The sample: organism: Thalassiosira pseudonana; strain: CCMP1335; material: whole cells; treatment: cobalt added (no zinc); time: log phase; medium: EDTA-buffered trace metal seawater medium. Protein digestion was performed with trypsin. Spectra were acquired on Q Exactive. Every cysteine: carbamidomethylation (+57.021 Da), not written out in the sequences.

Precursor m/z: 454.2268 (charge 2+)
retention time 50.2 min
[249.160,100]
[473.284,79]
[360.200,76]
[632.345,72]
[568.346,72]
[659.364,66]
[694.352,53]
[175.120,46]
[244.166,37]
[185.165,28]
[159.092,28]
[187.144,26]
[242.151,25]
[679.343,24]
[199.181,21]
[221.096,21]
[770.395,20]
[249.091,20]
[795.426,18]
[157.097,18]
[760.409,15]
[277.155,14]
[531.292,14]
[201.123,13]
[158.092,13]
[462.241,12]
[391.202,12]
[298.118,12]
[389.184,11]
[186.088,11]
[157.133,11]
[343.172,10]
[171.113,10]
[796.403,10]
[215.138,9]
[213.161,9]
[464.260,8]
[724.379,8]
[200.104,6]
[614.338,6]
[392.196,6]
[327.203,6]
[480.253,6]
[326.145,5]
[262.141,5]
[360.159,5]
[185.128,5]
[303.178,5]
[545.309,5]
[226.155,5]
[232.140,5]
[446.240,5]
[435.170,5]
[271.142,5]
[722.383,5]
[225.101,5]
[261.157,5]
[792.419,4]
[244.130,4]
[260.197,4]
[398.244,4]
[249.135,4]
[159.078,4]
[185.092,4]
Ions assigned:
y1 +R: 175.120
y2 +Q: 303.178
y3 +G: 360.200
y4 +L: 473.284
y5 +W: 659.364
y6 +T: 760.409
b2 +M[+15.9949]T: 249.091
b3 +W: 435.170
y1-NH3: 158.092
y3-NH3: 343.172
b2-CH4SO: 185.092
a2: 221.096
Imm-W: 159.092
Possible peptides: {"M[+15.9949]TWLGQR": "99%"}
Chemical formula: C39H62N12O11S
Calculated monoisotopic mass: 906.4382 Da
Source protein: Uncharacterized protein (THAPSDRAFT_24491, B8CAC6)
Location: 144-150